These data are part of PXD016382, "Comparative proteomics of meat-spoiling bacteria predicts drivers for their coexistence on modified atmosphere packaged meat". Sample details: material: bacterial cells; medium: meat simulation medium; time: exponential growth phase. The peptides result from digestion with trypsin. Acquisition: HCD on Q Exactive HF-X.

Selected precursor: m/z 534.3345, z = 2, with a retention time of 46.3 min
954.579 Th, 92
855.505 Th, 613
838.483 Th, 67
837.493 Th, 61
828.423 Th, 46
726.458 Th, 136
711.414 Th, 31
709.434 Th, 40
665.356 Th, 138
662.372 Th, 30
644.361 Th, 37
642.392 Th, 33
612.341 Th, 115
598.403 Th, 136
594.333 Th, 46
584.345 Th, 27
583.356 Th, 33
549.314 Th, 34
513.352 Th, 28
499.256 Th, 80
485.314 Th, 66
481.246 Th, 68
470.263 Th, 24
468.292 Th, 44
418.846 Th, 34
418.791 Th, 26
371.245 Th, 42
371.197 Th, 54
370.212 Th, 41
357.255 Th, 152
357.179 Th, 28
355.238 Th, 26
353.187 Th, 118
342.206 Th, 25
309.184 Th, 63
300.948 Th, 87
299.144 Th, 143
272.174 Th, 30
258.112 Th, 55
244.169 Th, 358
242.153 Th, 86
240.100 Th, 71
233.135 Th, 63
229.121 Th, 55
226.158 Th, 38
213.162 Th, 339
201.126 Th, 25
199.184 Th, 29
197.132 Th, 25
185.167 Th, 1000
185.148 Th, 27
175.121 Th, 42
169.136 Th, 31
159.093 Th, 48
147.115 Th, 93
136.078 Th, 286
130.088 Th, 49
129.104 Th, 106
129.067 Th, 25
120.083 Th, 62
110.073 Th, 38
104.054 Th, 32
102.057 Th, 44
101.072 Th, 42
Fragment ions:
m/z 101.072: Imm-Q
m/z 102.057: Imm-E
m/z 129.104: y(1)-H2O
m/z 130.088: y(1)-NH3
m/z 147.115: y(1)
m/z 185.167: a(2)
m/z 201.126: int VE-CO
m/z 213.162: b(2)
m/z 226.158: y(2)-H2O
m/z 229.121: int VE
m/z 240.100: int EQ-H2O
m/z 242.153: int QL
m/z 244.169: y(2)
m/z 258.112: int EQ
m/z 342.206: b(3)
m/z 353.187: int EQL-H2O
m/z 355.238: int LQL
m/z 357.179: int VEQ
m/z 357.255: y(3)
m/z 370.212: int QLQ
m/z 371.197: int EQL
m/z 468.292: y(4)-NH3
m/z 470.263: b(4)
m/z 485.314: y(4)
m/z 499.256: int EQLQ
m/z 583.356: b(5)
m/z 598.403: y(5)
m/z 709.434: y(6)-NH3
m/z 711.414: b(6)
m/z 726.458: y(6)
m/z 837.493: y(7)-H2O
m/z 838.483: y(7)-NH3
m/z 855.505: y(7)
m/z 954.579: y(8)
Match: LVEQLQLPK
Confidence: confident
Molecular formula: C49H86N12O14 | Calculated monoisotopic mass: 1066.6386 Da | Share of listed intensity explained: 71% | Bonds covered: 8 of 8 | Source protein: TatD family hydrolase (RAK27_11520, A0AAW9K7R4) | Residues: 78-86 | Measured neutral mass: 1066.654 Da